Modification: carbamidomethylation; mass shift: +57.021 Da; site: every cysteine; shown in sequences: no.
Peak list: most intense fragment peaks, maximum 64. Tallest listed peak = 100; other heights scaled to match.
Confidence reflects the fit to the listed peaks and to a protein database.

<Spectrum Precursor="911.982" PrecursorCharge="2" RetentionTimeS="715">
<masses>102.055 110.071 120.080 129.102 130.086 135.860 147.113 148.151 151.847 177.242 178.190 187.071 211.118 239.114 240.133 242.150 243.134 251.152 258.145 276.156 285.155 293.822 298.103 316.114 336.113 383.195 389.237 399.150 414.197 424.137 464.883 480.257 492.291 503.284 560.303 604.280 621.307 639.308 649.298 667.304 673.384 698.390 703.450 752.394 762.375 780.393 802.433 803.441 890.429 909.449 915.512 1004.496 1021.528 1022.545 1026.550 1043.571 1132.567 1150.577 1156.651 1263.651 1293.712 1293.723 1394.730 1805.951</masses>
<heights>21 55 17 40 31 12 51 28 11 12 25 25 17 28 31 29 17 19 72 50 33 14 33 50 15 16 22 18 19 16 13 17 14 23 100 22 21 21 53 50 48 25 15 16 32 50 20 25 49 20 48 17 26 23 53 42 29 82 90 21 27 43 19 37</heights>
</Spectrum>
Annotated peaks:
| m/z | ion |
|---|---|
| 560.303 | y5 |
| 1156.651 | y10 |
| 1150.577 | b10 |
| 258.145 | y2-H2O |
| 110.071 | immonium H |
| 1026.550 | y9-NH3 |
| 649.298 | b6-H2O |
| 147.113 | y1 |
| 667.304 | b6 |
| 276.156 | y2 |
| 780.393 | b7 |
| 316.114 | b3 |
| 890.429 | b8-H2O |
| 673.384 | y6 |
| 915.512 | y8 |
| 1043.571 | y9 |
| 129.102 | y1-H2O |
| 285.155 | IGN internal |
| 298.103 | b3-H2O |
| 762.375 | b7-H2O |
| 130.086 | y1-NH3 |
| 1132.567 | b10-H2O |
| 242.150 | LQ internal |
| 239.114 | TH internal |
| 1293.712 | y11 |
| 1021.528 | b9 |
| 187.071 | b2 |
| 503.284 | y4 |
| 389.237 | y3 |
| 102.055 | a1 |
| 639.308 | a6 |
| 1263.651 | b11 |
| 802.433 | y7 |
| 414.197 | EIGN internal |
| 1004.496 | b9-NH3 |
| 243.134 | EI internal |
| 480.257 | THLQ internal |
| 211.118 | TH-CO internal |
| 752.394 | a7 |
| 492.291 | HLQL internal |
Ranked matches:
* EGEITHLQLEIGNLEK: 99%
Molecular formula: C79H131N21O28
Backbone bonds with an ion: 13 of 15
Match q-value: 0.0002

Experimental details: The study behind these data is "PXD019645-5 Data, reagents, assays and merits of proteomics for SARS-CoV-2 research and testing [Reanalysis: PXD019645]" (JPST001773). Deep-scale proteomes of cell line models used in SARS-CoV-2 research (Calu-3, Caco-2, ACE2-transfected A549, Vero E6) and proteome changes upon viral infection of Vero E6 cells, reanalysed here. enzyme=trypsin. These spectra were measured on Orbitrap Fusion Lumos.